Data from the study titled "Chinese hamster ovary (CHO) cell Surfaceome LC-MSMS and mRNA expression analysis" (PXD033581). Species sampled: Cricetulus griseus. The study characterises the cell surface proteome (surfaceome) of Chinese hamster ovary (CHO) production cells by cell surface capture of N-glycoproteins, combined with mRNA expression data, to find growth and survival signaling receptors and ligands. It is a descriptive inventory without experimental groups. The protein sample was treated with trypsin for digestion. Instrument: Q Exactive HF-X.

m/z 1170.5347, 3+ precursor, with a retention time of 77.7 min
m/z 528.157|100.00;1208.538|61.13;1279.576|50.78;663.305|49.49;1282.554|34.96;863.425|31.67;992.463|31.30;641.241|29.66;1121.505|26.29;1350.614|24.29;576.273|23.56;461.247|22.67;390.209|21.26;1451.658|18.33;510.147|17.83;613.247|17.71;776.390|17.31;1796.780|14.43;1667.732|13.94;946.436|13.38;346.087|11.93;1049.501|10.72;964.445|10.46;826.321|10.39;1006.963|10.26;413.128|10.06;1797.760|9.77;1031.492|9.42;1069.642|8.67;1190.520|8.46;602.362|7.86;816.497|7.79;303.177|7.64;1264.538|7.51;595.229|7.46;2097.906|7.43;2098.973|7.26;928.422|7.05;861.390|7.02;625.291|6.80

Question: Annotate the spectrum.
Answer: {"303.177": "y2", "346.087": "internal DDD", "390.209": "y3", "413.128": "b4-NH3", "461.247": "y4", "528.157": "b5-NH3", "576.273": "y5", "641.241": "b6-NH3", "663.305": "y6", "776.390": "y7", "826.321": "b8-NH3", "863.425": "y8", "946.436": "y18-H2O++", "992.463": "y9", "1121.505": "y10", "1190.520": "y11-H2O", "1208.538": "y11", "1279.576": "y12", "1282.554": "b12-NH3", "1350.614": "y13", "1451.658": "y14", "1667.732": "y16", "1796.780": "y17"}

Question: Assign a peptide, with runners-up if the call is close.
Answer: QADDDIQGTQNLLTSIESETAASEESLSN[+0.9840]ASQR (confidence 99%)

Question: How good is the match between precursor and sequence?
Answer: The calculated m/z is 1170.5381, so the error is -2.9 ppm.

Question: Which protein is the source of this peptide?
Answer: Laminin subunit beta-1 (H671_5g13632, A0A061I094), residues 1689 to 1721; it is shared, with other genes numbering 2.

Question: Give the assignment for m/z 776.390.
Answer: The ion at m/z 776.390 is y7, corresponding to the last 7 residues (LSNASQR), charge 1+.